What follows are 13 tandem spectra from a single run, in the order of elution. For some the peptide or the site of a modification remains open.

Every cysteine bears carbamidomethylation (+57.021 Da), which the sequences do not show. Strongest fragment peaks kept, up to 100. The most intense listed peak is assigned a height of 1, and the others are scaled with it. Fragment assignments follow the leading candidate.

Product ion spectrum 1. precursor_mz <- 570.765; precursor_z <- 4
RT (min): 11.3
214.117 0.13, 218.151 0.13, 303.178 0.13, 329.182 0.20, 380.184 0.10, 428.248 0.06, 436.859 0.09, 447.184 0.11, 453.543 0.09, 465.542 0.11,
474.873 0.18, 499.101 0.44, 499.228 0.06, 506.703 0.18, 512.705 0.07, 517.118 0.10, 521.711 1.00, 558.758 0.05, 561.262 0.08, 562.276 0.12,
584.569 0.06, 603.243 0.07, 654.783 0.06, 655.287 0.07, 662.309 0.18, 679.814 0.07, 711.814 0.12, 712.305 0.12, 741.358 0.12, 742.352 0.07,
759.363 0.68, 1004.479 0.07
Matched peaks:
303.178,y2+
561.262,y4+
662.309,y5+
329.182,b2+
428.248,b3+
759.363,b6+
380.184,b6++
654.783,b10++
436.859,b10+++
711.814,b11++
474.873,b11+++
741.358,y6-H2O+
655.287,b10++ 13C
Top hit: K[Lactyl]QVDSEHM[Oxidation]HQNVPTEEQR [low, 40%]

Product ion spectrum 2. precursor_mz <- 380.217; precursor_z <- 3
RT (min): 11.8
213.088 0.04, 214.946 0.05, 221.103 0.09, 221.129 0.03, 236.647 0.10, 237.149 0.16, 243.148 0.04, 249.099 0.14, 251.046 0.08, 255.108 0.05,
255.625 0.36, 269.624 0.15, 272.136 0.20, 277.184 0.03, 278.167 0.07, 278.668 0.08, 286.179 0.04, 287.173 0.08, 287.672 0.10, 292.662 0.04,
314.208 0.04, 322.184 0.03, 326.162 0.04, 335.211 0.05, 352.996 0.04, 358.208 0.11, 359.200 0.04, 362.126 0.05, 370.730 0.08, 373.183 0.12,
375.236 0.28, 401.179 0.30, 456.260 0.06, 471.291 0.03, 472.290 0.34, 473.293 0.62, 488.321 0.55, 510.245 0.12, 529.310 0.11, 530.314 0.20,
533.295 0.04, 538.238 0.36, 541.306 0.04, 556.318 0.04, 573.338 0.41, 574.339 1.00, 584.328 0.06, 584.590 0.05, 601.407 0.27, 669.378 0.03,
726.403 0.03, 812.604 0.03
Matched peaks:
375.236,y2+
488.321,y3+
601.407,y4+
272.136,b2+
401.179,b3+
538.238,b4+
269.624,b4++
326.162,b5++
358.208,y2-NH3+
471.291,y3-NH3+
255.108,b2-NH3+
373.183,a3+
510.245,a4+
Top hit: RDEHLLK[Lactyl]R [high, 90%]
Calculated mass: 1137.6255 Da; Stretches of unproven order: R1-D2, K7-R8

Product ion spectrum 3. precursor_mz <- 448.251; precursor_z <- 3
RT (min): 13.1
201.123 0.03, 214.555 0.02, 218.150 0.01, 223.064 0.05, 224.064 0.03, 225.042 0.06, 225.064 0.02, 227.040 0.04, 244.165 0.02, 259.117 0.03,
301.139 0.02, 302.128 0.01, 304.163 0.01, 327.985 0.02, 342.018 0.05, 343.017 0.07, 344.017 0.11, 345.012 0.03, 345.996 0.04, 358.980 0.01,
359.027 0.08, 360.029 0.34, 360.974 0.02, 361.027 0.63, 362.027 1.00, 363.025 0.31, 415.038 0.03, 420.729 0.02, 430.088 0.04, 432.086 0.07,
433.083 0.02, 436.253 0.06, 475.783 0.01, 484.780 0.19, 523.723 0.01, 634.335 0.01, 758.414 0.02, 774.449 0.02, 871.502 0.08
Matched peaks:
244.165,y2+
774.449,y6+
871.502,y7+
436.253,y7++
484.780,y8++
201.123,b2+
Top hit: SLSSPPSSK[Lactyl]RPK [very low, 35%]

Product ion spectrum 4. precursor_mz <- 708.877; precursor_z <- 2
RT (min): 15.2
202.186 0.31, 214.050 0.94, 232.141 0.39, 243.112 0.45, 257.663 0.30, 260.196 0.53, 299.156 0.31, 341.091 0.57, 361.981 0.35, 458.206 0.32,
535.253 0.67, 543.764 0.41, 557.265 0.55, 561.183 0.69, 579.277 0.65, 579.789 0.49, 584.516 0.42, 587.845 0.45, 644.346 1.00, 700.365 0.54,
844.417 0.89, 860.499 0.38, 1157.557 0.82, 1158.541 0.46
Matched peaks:
260.196,y2+
860.499,y7+
458.206,b4+
557.265,b5+
844.417,b7+
543.764,b9++
1157.557,b10+
579.277,b10++
535.253,b9-NH3++
700.365,precursor-NH3++
Top hit: GRDEVSK[Lactyl]NQALK [low, 40%]

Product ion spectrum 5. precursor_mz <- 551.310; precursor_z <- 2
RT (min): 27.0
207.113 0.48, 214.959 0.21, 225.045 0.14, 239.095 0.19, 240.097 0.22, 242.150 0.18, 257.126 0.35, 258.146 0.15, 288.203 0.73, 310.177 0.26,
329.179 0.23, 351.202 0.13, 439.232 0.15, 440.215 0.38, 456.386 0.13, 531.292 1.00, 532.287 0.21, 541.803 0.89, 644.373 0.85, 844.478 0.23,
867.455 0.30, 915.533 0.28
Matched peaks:
288.203,y2+
531.292,y4+
644.373,y5+
844.478,y6+
915.533,y7+
257.126,b3+
240.097,b3-NH3+
439.232,b4-H2O+
440.215,b4-NH3+
541.803,precursor-H2O++
Top hit: QGAK[Lactyl]INEIR as its M+1 isotope [high, 90%]
Calculated mass: 1099.5986 Da; Stretches of unproven order: Q1-G2, N6-E7, I8-R9

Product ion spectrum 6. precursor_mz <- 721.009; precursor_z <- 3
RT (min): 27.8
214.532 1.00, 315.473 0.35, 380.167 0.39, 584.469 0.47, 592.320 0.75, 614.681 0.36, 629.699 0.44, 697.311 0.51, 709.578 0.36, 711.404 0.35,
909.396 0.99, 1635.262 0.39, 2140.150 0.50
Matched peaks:
697.311,y5+
909.396,y7+
380.167,b3+
592.320,b5+
Top hit: NQHLVSQQK[Lactyl]DPDTEEYR as its M+2 isotope [low, 40%]

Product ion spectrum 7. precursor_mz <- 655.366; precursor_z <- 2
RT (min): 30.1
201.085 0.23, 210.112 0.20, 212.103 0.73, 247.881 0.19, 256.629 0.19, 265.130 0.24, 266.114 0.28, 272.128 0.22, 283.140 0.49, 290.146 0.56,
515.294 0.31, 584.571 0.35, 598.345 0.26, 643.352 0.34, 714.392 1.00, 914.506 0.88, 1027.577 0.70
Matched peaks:
515.294,y5+
643.352,y6+
714.392,y7+
914.506,y8+
598.345,y11++
212.103,b2+
283.140,b3+
265.130,b3-H2O+
266.114,b3-NH3+
Top hit: NPALK[Lactyl]AQSGPVR [moderate, 75%]

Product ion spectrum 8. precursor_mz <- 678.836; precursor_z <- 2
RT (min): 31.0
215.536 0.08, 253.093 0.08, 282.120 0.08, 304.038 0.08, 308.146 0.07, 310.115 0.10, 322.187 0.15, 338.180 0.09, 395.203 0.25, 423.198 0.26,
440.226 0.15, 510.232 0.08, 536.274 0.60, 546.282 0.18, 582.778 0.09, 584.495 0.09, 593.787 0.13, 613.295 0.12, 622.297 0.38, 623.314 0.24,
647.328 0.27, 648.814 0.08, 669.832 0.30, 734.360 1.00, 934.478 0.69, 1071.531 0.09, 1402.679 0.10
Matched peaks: none made
Top hit: unknown

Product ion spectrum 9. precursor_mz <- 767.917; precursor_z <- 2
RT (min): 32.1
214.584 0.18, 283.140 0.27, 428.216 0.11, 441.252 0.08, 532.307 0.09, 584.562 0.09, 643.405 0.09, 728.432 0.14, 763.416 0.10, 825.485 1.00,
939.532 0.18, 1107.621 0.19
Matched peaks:
532.307,y5+
728.432,y7+
825.485,y8+
939.532,y9+
1107.621,y11+
428.216,b4+
283.140,int(NPA)
Top hit: IAENPANPPVGGK[Lactyl]AK [very low, 35%]

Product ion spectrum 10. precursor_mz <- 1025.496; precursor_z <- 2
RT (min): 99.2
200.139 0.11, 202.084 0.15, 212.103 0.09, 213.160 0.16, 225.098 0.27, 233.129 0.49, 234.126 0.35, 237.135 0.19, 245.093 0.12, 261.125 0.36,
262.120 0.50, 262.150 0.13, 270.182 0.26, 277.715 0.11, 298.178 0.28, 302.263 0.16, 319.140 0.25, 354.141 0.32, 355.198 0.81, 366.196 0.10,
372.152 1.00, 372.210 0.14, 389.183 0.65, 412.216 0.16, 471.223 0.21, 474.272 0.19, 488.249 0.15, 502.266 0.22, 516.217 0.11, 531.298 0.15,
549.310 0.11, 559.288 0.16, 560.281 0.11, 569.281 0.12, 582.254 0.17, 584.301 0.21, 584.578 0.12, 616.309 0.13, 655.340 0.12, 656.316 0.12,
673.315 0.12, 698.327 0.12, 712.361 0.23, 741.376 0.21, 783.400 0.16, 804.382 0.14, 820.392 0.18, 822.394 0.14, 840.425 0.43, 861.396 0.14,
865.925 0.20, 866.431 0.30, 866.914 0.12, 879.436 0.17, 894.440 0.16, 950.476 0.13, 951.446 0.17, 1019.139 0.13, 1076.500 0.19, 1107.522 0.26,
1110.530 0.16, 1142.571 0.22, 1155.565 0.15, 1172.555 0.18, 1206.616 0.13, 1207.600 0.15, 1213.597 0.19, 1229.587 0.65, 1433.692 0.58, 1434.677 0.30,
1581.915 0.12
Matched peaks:
372.152,y3+
471.223,y4+
584.301,y5+
655.340,y6+
712.361,y7+
783.400,y8+
840.425,y9+
1172.555,y12+
1229.587,y13+
1433.692,y15+
865.925,y17++
894.440,y18++
262.120,b2+
319.140,b3+
616.309,b5+
820.392,b7+
354.141,y3-H2O+
950.476,y10-H2O+
951.446,y10-NH3+
1155.565,y12-NH3+
245.093,b2-NH3+
656.316,b6-NH3+
234.126,a2+
213.160,int(LV)
225.098,int(HS)
237.135,int(VH)
270.182,int(PK[Lactyl]-CO)
298.178,int(PK[Lactyl])
355.198,int(GPK[Lactyl])
412.216,int(GPK[Lactyl]G)
502.266,int(FGPK[Lactyl])
559.288,int(PK[Lactyl]GFG)
866.431,y17++ 13C
Top hit: NFGPK[Lactyl]GFGFGQGAGALVHSE as its M+1 isotope [high, 90%]
Calculated mass: 2047.9752 Da; Stretches of unproven order: N1-F2, P4-K5, G6-F7, F9-Q11, H18-E20

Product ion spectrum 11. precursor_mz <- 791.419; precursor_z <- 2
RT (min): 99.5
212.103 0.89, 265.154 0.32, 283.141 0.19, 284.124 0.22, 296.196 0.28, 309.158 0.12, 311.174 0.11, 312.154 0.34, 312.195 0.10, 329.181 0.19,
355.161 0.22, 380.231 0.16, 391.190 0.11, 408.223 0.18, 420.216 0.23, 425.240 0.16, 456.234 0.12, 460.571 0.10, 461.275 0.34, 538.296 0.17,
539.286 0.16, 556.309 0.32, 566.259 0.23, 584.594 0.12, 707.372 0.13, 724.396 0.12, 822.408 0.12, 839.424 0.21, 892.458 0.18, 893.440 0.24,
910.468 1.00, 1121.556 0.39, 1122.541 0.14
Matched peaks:
265.154,y2+
461.275,y4+
329.181,b2+
556.309,b4+
724.396,b6+
839.424,b7+
420.216,b7++
910.468,b8+
1121.556,b10+
311.174,b2-H2O+
312.154,b2-NH3+
425.240,b3-NH3+
538.296,b4-H2O+
539.286,b4-NH3+
707.372,b6-NH3+
892.458,b8-H2O+
893.440,b8-NH3+
212.103,int(NP)
283.141,int(NPA)
284.124,int(PAD)
296.196,int(PVV)
355.161,int(PADA)
408.223,int(PNPV)
566.259,int(PADAPN)
Top hit: QK[Lactyl]LNPADAPNPVVF [high, 90%]
Calculated mass: 1580.8199 Da; Stretches of unproven order: Q1-K2, L3-N4, P5-A6, P9-N10, P11-V12, V13-F14

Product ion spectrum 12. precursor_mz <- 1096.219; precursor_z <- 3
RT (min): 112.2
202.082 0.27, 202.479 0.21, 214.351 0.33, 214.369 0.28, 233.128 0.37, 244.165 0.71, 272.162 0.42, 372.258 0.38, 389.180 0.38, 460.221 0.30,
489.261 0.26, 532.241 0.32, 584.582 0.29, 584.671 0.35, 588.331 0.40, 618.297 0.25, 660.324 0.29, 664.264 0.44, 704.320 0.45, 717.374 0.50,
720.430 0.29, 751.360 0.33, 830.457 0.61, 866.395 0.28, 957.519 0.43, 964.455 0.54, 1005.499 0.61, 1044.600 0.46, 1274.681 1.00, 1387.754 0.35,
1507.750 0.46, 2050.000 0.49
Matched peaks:
244.165,y2+
372.258,y3+
588.331,y5+
717.374,y6+
830.457,y7+
1044.600,y9+
1274.681,y11+
1387.754,y12+
2050.000,y20+
272.162,b2+
618.297,b13++
202.082,int(SGG)
Top hit: K[Lactyl]APGFGGFGSSAVSGGSTAAMITETIIETDKPK as its M+2 isotope [low, 40%]

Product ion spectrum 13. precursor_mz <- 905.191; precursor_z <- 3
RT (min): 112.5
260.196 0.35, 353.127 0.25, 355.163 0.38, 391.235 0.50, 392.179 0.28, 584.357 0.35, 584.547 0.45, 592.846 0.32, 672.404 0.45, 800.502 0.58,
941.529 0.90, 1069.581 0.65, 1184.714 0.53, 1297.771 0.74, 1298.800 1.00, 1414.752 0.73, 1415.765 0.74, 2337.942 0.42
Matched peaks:
260.196,y2+
941.529,y8+
1069.581,y10+
1414.752,y13+
800.502,b8+
1184.714,b11+
592.846,b11++
1297.771,b12+
391.235,int(PPPV)
1415.765,y13+ 13C
Top hit: KPPPVPALPSK[Lactyl]LPTFGAPEQLVDLK as its M+2 isotope [low, 40%]

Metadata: Origin (species): Homo sapiens. HepG2 cell lysates were digested in solution with trypsin. Peptides were enriched with pan anti-Kla or pan anti-Kac antibody beads in NETN buffer, eluted with 0.1% TFA, and analysed label-free on a Q Exactive HF. Sample conditions: strain: HepG2; material: cells; health: hepatoblastoma; genotype: SIRT1 knockout; extract: lysine lactylation peptide enrichment (pan anti-Kla). Peptides were generated by digestion with trypsin. Instrument and fragmentation method: Q Exactive HF, HCD.